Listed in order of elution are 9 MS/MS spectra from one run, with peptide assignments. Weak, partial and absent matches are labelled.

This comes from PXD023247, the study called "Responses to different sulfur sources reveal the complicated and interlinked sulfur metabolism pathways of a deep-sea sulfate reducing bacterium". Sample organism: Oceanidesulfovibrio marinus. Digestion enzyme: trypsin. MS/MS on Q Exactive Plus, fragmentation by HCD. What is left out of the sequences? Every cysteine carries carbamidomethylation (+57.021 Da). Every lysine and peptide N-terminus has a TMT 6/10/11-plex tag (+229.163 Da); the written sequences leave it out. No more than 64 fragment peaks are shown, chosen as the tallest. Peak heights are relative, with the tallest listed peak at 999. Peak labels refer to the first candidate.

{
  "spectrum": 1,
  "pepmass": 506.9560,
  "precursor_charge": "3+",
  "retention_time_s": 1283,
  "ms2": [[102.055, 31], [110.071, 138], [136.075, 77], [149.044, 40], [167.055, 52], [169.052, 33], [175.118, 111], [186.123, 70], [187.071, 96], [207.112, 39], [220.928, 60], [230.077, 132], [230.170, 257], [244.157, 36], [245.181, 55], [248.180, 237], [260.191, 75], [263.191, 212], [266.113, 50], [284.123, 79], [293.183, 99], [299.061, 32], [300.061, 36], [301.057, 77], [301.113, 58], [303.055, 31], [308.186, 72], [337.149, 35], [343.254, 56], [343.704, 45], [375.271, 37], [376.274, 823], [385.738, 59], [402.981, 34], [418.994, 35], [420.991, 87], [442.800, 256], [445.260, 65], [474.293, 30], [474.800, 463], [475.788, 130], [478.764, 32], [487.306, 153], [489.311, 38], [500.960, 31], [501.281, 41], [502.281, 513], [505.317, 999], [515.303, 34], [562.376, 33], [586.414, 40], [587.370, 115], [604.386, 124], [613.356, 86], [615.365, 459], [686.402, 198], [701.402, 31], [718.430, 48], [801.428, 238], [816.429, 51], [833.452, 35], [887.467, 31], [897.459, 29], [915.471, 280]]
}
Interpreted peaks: 505.317 is y2, 376.274 is y1, 502.281 is b3, 615.365 is b4, 915.471 is b7, 230.170 is whole tag, 801.428 is b6, 686.402 is b5, 487.306 is y2-H2O, 230.077 is internal DN, 604.386 is y3, 587.370 is a4, 187.071 is internal AD, 445.260 is b2, 301.113 is internal ADN, 816.429 is y5-NH3, 718.430 is y4, 501.281 is prec-NH3³⁺, 244.157 is y2-H2O²⁺, 833.452 is y5, 701.402 is y4-NH3, 102.055 is Imm-E, 887.467 is y6-NH3, 897.459 is b7-H2O
Putative peptide: SQGLADNVEK, 99%
Modifications: only the fixed ones | Mass error: +0.4 ppm | Bond coverage: 8 of 9 | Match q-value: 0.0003 | Protein: Branched-chain amino acid ABC transporter substrate-binding protein (DQK91_04950, A0A6P1ZNW6) | Residues the ladder does not order: S1-Q2

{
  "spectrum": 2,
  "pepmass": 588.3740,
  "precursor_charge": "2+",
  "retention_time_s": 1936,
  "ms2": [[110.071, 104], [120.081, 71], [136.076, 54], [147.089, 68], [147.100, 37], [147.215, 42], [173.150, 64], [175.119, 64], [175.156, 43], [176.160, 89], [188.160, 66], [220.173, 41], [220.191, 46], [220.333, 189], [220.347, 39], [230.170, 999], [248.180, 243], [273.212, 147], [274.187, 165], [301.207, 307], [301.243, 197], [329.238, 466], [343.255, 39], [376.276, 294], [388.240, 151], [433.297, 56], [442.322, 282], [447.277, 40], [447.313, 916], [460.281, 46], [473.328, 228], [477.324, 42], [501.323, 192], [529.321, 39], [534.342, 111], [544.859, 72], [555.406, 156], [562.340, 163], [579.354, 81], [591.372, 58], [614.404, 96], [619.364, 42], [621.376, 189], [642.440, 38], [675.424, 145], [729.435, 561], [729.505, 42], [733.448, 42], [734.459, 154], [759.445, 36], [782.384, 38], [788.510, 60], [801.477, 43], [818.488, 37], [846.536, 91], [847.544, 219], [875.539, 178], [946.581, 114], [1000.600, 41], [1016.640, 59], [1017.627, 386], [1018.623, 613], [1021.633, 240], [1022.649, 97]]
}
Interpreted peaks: 230.170 is whole tag, 447.313 is y2, 729.435 is b5, 301.207 is b1, 376.276 is y1, 473.328 is a3, 501.323 is b3, 875.539 is y6, 562.340 is y3, 388.240 is b2, 273.212 is a1, 675.424 is y4, 614.404 is b4, 788.510 is y5
Putative peptide: ASLLDAK, 99%
Modifications: only the fixed ones | Mass error: +0.6 ppm | Bond coverage: 6 of 6 | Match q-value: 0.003 | Residues the ladder does not order: none

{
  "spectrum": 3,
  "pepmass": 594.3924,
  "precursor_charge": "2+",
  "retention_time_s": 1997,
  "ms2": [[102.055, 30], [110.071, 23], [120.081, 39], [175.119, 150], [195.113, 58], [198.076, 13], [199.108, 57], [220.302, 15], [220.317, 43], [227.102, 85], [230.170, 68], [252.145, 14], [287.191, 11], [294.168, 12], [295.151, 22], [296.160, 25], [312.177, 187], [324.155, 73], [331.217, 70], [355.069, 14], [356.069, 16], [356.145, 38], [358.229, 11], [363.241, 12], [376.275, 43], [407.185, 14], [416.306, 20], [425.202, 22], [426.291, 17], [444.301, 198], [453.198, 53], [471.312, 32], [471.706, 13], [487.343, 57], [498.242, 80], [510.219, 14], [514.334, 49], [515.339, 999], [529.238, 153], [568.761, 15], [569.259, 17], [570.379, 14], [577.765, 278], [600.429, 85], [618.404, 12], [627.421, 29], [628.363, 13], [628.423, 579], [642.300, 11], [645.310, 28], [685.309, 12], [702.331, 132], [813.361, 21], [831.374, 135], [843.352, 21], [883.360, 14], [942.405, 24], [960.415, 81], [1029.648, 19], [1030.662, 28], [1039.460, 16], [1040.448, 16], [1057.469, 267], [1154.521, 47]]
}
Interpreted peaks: -
Putative peptide: no confident match

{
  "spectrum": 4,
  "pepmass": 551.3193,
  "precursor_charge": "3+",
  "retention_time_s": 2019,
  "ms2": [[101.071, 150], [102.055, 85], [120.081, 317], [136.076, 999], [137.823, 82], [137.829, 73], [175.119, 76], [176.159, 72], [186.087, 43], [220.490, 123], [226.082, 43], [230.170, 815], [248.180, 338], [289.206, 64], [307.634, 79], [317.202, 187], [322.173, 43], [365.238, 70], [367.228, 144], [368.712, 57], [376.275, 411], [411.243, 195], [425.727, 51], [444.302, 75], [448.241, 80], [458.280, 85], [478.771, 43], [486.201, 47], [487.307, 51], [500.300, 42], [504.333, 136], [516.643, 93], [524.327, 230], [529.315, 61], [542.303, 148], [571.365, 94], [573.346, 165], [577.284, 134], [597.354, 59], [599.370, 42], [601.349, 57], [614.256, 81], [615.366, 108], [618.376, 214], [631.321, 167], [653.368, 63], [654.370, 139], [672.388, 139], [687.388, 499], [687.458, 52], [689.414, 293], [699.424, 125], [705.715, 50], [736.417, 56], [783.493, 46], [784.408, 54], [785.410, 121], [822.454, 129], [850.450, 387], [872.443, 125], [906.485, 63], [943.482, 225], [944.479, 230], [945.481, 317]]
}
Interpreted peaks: 136.076 is Imm-Y, 230.170 is whole tag, 687.388 is b4, 376.275 is y1, 850.450 is b5, 689.414 is y4, 618.376 is y3, 573.346 is b3, 101.071 is Imm-Q, 672.388 is y4-NH3, 504.333 is y2, 822.454 is a5, 102.055 is Imm-E, 444.302 is b2, 601.349 is y3-NH3, 487.307 is y2-NH3
Putative peptide: TLENYIANQK, 99%
Modifications: only the fixed ones | Mass error: +0.8 ppm | Bond coverage: 8 of 9 | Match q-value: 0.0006 | Residues the ladder does not order: T1-L2

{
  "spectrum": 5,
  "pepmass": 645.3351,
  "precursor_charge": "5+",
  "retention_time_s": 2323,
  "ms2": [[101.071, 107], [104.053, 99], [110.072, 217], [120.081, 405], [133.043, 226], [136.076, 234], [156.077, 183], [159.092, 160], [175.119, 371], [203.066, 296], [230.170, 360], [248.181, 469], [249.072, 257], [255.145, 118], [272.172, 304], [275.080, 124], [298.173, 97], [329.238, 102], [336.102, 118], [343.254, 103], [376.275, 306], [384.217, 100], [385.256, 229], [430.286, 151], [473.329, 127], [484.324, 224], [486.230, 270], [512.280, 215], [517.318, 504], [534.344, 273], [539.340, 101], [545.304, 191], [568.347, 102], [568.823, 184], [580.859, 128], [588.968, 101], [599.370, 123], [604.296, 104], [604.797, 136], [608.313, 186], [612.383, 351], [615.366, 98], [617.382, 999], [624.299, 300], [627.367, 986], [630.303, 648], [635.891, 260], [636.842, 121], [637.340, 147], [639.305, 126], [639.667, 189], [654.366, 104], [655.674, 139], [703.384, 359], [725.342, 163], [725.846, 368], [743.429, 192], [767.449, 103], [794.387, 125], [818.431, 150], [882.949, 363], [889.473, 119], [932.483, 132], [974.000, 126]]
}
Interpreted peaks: 175.119 is y1, 882.949 is b13²⁺, 230.170 is whole tag, 612.383 is y5, 272.172 is y2, 385.256 is y3, 133.043 is Imm-C(cam), 484.324 is y4, 110.072 is Imm-H, 743.429 is y6, 818.431 is b12²⁺, 655.674 is b15³⁺, 932.483 is b14²⁺, 974.000 is b15-H2O²⁺, 255.145 is y2-NH3, 101.071 is Imm-Q, 568.347 is b8²⁺, 588.968 is b13³⁺, 384.217 is b5²⁺, 104.053 is Imm-M, 298.173 is b3²⁺
Putative peptide: HLDTAIVRPDCQEVTICNQMQVLPR, 99%
Modifications: only the fixed ones | Mass error: +2.5 ppm | Bond coverage: 13 of 24 | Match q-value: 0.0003 | Protein: Glutamate synthase (DQK91_01375, A0A6P1ZLE9) | Residues the ladder does not order: H1-D3, T4-A5, I6-R8, P9-Q12, I16-Q19

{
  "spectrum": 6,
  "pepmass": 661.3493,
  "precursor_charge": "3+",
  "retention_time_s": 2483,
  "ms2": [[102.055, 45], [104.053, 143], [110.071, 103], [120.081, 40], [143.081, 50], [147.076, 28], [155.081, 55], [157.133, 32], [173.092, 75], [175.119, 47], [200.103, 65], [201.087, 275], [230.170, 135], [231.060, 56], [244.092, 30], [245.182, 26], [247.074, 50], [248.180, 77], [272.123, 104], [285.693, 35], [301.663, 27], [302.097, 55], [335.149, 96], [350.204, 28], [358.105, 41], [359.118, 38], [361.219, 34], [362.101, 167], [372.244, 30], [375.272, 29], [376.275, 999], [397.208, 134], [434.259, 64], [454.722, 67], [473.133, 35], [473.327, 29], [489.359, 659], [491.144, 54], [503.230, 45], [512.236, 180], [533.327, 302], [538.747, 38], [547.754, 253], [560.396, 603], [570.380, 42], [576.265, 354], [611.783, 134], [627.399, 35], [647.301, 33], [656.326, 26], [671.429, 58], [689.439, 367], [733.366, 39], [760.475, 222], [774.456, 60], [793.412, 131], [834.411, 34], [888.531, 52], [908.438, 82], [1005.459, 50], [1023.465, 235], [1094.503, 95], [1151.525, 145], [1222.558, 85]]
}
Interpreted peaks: 376.275 is y1, 489.359 is y2, 560.396 is y3, 689.439 is y4, 533.327 is b3, 201.087 is internal AE, 1023.465 is b7, 760.475 is y5, 362.101 is internal MDD, 1151.525 is b9, 104.053 is Imm-M, 230.170 is whole tag, 793.412 is b5, 272.123 is internal AAE, 1094.503 is b8, 1222.558 is b10, 908.438 is b6, 173.092 is internal AE-CO, 200.103 is internal AGA, 434.259 is b2, 671.429 is y4-H2O, 231.060 is internal DD, 302.097 is internal DDA, 491.144 is internal EMDD, 888.531 is y7, 247.074 is internal MD, 143.081 is internal AA, 1005.459 is b7-H2O, 102.055 is Imm-E, 120.081 is Imm-F, 359.118 is internal DDAG, 244.092 is internal DAG, 245.182 is y2²⁺
Putative peptide: GFVEMDDAGAAEAIK, 99%
Modifications: only the fixed ones | Mass error: +1.4 ppm | Bond coverage: 12 of 14 | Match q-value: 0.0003 | Protein: RNA-binding protein (DQK91_13565, A0A6P1ZFQ6) | Residues the ladder does not order: G1-F2, E4-M5

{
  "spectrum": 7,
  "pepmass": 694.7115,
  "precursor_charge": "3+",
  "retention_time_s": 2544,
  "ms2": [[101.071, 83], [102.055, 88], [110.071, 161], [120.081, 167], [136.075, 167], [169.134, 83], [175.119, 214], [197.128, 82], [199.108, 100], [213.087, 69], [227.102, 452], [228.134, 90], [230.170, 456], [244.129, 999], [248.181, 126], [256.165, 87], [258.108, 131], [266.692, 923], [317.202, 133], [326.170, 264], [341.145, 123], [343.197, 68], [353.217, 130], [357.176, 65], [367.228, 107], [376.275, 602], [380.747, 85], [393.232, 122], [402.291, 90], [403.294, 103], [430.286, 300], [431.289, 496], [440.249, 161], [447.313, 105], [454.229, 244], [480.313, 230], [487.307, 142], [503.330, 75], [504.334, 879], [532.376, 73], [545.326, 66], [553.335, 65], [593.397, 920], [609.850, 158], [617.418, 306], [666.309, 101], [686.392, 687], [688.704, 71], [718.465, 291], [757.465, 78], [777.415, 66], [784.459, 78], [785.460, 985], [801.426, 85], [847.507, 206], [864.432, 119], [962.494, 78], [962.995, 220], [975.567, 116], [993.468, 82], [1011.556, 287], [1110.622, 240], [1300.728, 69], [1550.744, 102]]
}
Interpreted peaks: 266.692 is y2²⁺, 230.170 is whole tag, 175.119 is y1, 136.075 is Imm-Y, 609.850 is y8²⁺, 393.232 is b1, 864.432 is b5, 1550.744 is b11, 102.055 is Imm-E, 380.747 is y4²⁺, 993.468 is b6, 532.376 is y2, 688.704 is prec-H2O³⁺, 545.326 is y7²⁺
Putative peptide: YNIEN[Deamidated]ELSELDKR, 20%; or YN[Deamidated]IENELSELDKR, 5%; or another sequence or form, 75%

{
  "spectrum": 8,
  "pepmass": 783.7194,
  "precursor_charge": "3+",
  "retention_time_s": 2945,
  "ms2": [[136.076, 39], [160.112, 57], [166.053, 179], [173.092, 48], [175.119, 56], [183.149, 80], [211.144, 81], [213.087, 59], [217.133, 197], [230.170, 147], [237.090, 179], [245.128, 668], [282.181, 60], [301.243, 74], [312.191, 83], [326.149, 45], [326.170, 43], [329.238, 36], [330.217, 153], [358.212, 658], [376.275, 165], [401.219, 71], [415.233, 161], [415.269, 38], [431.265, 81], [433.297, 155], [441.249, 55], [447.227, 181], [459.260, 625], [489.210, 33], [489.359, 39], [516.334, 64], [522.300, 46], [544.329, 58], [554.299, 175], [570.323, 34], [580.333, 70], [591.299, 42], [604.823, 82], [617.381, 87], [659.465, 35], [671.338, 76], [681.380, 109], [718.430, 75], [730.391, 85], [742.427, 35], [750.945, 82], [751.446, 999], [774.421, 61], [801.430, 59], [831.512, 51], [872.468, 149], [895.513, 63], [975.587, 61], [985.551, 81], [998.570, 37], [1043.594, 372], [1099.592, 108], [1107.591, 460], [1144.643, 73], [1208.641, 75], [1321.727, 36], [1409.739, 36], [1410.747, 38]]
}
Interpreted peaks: 447.227 is y4, 166.053 is y1, 237.090 is y2, 872.468 is b8, 230.170 is whole tag, 1099.592 is b10, 730.391 is b6, 985.551 is b9, 516.334 is a4, 801.430 is b7, 544.329 is b4, 173.092 is y2-CH4SO, 136.076 is Imm-Y
Putative peptide: GSGIADAALNPNNYPSMPLAM[Oxidation], 90%
Modifications: oxidation on M21 | Mass error: +0.9 ppm | Bond coverage: 9 of 20 | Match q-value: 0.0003 | Protein: L-lactate permease (DQK91_10485, A0A6P1ZGV4) | Residues the ladder does not order: G1-I4, A5-D6, P11-M17, P18-L19

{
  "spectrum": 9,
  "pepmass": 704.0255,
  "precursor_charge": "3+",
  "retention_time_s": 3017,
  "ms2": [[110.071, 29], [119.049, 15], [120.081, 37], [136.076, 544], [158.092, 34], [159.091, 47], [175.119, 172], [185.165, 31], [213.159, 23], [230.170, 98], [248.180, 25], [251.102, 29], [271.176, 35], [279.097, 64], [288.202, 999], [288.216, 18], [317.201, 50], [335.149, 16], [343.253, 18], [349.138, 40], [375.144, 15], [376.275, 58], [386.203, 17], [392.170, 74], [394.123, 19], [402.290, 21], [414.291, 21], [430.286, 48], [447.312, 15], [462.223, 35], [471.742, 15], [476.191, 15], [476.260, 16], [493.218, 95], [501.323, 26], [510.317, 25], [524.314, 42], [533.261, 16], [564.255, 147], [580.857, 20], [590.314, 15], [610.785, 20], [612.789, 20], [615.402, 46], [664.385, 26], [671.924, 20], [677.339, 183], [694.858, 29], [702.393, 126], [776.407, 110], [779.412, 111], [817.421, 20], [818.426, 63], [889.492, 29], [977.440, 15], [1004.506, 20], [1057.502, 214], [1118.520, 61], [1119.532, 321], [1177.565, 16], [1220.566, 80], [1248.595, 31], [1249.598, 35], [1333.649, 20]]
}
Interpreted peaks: 136.076 is Imm-Y, 1057.502 is b7, 677.339 is y6, 175.119 is y1, 564.255 is y5, 779.412 is b5, 776.407 is y7, 230.170 is whole tag, 493.218 is y4, 1220.566 is b8, 392.170 is y3, 279.097 is internal YD, 158.092 is y1-NH3, 185.165 is internal LV-CO, 251.102 is internal SY, 889.492 is y8, 664.385 is b4, 501.323 is b3, 213.159 is internal LV, 414.291 is b2, 1333.649 is b9, 394.123 is internal DYD, 343.253 is b1, 335.149 is y2, 375.144 is y3-NH3, 476.191 is y4-NH3
Putative peptide: LASYDYDYLVIATGCR via the M+1 peak, 99%
Modifications: only the fixed ones | Bond coverage: 14 of 15 | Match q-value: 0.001 | Protein: NAD(P)/FAD-dependent oxidoreductase (DQK91_13315, A0A6P1ZG25) | Residues the ladder does not order: Y6-D7